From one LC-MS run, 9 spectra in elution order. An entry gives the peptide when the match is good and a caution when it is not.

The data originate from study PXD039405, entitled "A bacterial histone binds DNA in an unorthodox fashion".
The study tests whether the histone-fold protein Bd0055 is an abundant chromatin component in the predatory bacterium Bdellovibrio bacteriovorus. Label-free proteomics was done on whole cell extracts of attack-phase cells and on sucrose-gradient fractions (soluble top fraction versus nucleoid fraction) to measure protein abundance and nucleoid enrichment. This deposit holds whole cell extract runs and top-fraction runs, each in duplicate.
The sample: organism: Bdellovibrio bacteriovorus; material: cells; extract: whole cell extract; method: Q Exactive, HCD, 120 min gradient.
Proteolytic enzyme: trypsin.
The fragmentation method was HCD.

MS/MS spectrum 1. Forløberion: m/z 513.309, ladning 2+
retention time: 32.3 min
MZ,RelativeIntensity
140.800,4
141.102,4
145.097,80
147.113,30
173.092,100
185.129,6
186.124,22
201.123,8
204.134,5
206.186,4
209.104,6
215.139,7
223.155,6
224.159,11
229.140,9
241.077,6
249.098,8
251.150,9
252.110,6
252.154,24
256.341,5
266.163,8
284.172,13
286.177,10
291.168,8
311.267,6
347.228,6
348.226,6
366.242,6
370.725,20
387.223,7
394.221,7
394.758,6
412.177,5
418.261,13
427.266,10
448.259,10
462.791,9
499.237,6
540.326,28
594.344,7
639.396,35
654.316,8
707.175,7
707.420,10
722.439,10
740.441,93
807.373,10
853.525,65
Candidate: TALTVK[Carbamidomethyl]AHK [70%]
Peaks accounted for:
m/z 147.113: y1
m/z 284.172: y2
m/z 540.326: y4
m/z 639.396: y5
m/z 740.441: y6
m/z 370.725: y6^2
m/z 853.525: y7
m/z 427.266: y7^2
m/z 173.092: b2
m/z 286.177: b3
m/z 387.223: b4
m/z 266.163: y2-H2O
m/z 418.261: y7-H2O^2
m/z 145.097: a2
m/z 185.129: internal AL
m/z 201.123: internal TV
m/z 209.104: internal AH
m/z 215.139: internal LT
m/z 394.221: internal K[Carbamidomethyl]AH

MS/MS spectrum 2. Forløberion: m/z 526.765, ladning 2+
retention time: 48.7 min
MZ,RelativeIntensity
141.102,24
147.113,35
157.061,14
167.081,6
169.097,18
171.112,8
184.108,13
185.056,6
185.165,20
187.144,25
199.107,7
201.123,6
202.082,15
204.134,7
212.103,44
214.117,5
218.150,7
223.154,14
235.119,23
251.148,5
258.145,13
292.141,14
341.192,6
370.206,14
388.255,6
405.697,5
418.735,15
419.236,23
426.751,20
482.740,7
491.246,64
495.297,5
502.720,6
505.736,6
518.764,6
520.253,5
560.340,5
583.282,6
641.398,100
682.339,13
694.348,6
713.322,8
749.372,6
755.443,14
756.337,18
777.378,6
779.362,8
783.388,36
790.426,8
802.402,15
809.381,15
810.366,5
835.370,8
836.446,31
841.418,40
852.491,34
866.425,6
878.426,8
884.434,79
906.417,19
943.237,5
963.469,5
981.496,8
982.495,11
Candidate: APTTLEAAEK plus a sodium ion in place of a proton (+21.982 Da), site not determined [90%]
Protein match: SPOR domain-containing protein (B9G79_02770, A0A1Z3N5A6)
Peaks accounted for:
m/z 147.113: y1
m/z 682.339: y6
m/z 783.388: y7
m/z 884.434: y8
m/z 981.496: y9
m/z 491.246: y9^2
m/z 169.097: b2
m/z 777.378: b8
m/z 906.417: b9
m/z 258.145: y2-H2O
m/z 866.425: y8-H2O
m/z 963.469: y9-H2O
m/z 141.102: a2
m/z 878.426: a9

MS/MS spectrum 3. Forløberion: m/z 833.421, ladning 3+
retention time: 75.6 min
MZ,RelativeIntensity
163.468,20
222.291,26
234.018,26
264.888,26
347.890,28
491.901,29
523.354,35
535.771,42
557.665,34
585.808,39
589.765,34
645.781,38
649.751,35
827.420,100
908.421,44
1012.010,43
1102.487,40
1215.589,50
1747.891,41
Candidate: KFAQTHIDEVIIGHTNEPEYR picked at isotope +1 [90%]
Peaks accounted for:
m/z 908.421: y7
m/z 1215.589: y10
m/z 1012.010: y17^2
m/z 535.771: b9^2
m/z 827.420: parent-NH3^3

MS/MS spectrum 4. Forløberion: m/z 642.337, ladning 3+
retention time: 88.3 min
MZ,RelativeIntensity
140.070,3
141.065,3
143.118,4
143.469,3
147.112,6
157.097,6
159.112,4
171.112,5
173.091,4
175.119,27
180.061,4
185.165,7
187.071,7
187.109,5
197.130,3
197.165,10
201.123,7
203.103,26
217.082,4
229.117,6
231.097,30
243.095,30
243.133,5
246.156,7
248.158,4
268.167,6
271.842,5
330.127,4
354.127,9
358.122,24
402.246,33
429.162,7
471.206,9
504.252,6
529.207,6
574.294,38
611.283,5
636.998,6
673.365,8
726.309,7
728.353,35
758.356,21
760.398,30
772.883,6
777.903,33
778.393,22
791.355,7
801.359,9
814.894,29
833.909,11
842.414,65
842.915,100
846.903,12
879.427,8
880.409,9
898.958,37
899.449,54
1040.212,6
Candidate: KIEVSETGSVLSVGDGVAR with a sodium ion in place of a proton (+21.982 Da) (unlocalised) [90%]
Protein match: ATP synthase subunit alpha (atpA, Q6MGM5)
Peaks accounted for:
m/z 175.119: y1
m/z 246.156: y2
m/z 402.246: y4
m/z 574.294: y6
m/z 673.365: y7
m/z 760.398: y8
m/z 728.353: y15^2
m/z 842.414: y17^2
m/z 898.958: y18^2
m/z 833.909: y17-NH3^2
m/z 842.915: y17^2 M+1

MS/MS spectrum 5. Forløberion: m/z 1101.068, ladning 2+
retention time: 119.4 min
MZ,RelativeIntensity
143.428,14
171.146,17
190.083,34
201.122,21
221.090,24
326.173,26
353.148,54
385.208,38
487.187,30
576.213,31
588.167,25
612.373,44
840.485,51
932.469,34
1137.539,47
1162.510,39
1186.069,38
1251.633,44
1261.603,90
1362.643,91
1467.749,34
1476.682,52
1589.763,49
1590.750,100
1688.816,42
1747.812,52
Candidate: KVDGLVLDLSNN[Deamidated]GGGSLEDAVK [50%] or KVDGLVLDLSN[Deamidated]NGGGSLEDAVK [5%]
Too few site-determining ions to place the modification firmly.
Peaks accounted for for the first candidate:
m/z 932.469: y10
m/z 1476.682: y15
m/z 1589.763: y16
m/z 1688.816: y17
m/z 612.373: b6
m/z 840.485: b8
m/z 326.173: b3-NH3
m/z 385.208: internal VDGL

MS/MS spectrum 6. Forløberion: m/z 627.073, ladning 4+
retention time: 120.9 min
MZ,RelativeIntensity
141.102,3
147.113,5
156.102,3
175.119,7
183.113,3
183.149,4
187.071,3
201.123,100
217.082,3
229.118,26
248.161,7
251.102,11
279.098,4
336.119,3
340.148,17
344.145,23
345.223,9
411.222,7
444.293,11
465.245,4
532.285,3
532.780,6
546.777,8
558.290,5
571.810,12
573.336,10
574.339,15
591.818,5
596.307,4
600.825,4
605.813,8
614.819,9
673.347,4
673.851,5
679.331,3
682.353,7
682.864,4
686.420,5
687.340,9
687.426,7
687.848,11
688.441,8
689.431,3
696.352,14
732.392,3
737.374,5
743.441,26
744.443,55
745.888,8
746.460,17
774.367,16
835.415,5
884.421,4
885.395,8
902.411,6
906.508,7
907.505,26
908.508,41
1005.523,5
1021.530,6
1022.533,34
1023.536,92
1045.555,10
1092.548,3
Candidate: EGLPK[Carbamidomethyl]VDREFYVLQSEFYTK [65%]
Peaks accounted for:
m/z 147.113: y1
m/z 248.161: y2
m/z 411.222: y3
m/z 558.290: y4
m/z 687.340: y5
m/z 774.367: y6
m/z 187.071: b2
m/z 614.819: b10^2
m/z 696.352: b11^2
m/z 745.888: b12^2
m/z 884.421: y7-H2O
m/z 885.395: y7-NH3
m/z 532.285: b9-H2O^2
m/z 605.813: b10-H2O^2
m/z 737.374: b12-NH3^2

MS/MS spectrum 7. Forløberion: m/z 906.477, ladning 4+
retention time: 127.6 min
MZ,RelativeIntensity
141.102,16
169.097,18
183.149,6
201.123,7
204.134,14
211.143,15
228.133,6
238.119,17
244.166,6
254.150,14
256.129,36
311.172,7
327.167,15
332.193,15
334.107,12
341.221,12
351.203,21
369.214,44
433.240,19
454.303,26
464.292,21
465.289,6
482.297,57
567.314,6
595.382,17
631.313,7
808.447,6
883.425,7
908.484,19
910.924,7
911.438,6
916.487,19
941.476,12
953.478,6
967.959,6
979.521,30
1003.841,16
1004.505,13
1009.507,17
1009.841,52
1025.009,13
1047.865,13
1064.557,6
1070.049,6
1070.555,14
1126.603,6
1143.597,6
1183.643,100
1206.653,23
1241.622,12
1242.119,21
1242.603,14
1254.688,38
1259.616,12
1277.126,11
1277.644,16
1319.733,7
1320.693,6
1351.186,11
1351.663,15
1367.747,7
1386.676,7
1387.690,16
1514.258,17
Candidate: IPASLLPASAFADDLGNHTATTHLNLATFNITGAGK picked at isotope +2 [90%]
Protein match: Cell wall surface anchor family protein (Bd2133, Q6ML84)
Peaks accounted for:
m/z 204.134: y2
m/z 332.193: y4
m/z 433.240: y5
m/z 908.484: y9
m/z 979.521: y10
m/z 1206.653: y12
m/z 1319.733: y13
m/z 1070.049: y21^2
m/z 1126.603: y22^2
m/z 1241.622: y24^2
m/z 953.478: y28^3
m/z 1009.507: y30^3
m/z 211.143: b2
m/z 369.214: b4
m/z 482.297: b5
m/z 595.382: b6
m/z 351.203: b4-H2O
m/z 464.292: b5-H2O
m/z 183.149: a2
m/z 341.221: a4
m/z 454.303: a5
m/z 238.119: internal PAS-H2O
m/z 256.129: internal PAS
m/z 327.167: internal PASA
m/z 1009.841: y30^3 M+1
m/z 1070.555: y21^2 M+1
m/z 1242.119: y24^2 M+1

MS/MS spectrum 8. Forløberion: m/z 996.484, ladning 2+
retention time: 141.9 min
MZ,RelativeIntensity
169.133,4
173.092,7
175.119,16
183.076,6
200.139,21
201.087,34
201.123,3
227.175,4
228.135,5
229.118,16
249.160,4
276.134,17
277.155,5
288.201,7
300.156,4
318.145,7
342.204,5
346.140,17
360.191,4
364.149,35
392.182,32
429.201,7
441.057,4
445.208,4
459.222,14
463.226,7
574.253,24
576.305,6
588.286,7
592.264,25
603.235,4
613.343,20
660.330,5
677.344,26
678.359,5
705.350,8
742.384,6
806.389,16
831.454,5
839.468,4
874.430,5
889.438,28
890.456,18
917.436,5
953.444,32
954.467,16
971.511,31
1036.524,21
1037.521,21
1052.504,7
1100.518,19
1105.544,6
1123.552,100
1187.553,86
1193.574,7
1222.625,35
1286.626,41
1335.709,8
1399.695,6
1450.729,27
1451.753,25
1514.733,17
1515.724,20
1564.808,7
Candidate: EAYLDLVSFFEGM[Oxidation]NALR picked at isotope +1 [99%]
Protein match: Porin domain-containing protein (Bd1015, Q6MP51)
Peaks accounted for:
m/z 175.119: y1
m/z 288.201: y2
m/z 677.344: y6
m/z 806.389: y7
m/z 953.444: y8
m/z 1100.518: y9
m/z 1187.553: y10
m/z 1286.626: y11
m/z 1399.695: y12
m/z 1514.733: y13
m/z 201.087: b2
m/z 364.149: b3
m/z 592.264: b5
m/z 705.350: b6
m/z 613.343: y6-CH4SO
m/z 742.384: y7-CH4SO
m/z 1036.524: y9-CH4SO
m/z 1123.552: y10-CH4SO
m/z 1222.625: y11-CH4SO
m/z 1335.709: y12-CH4SO
m/z 1450.729: y13-CH4SO
m/z 183.076: b2-H2O
m/z 346.140: b3-H2O
m/z 459.222: b4-H2O
m/z 574.253: b5-H2O
m/z 173.092: a2
m/z 201.123: internal LD-CO
m/z 229.118: internal LD
m/z 249.160: internal YL-CO
m/z 277.155: internal YL
m/z 342.204: internal LDL
m/z 392.182: internal YLD
m/z 1037.521: y9-CH4SO M+1
m/z 1515.724: y13 M+1

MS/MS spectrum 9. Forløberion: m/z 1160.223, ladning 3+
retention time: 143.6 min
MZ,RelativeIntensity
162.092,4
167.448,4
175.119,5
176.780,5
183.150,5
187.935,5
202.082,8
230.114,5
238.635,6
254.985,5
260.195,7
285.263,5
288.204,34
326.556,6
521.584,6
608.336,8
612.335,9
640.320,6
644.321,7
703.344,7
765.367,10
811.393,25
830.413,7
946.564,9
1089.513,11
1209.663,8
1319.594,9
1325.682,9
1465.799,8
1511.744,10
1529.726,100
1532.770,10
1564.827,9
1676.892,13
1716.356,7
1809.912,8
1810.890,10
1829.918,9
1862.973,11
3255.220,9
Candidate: GSIVATTAFEGNC[Carbamidomethyl]VIEAEVPLTEMFGYSTDLR picked at isotope +1 [55%]
Peaks accounted for:
m/z 175.119: y1
m/z 288.204: y2
m/z 811.393: y7
m/z 1089.513: y9
m/z 1319.594: y11
m/z 1529.726: y13
m/z 765.367: y13^2
m/z 612.335: b7-H2O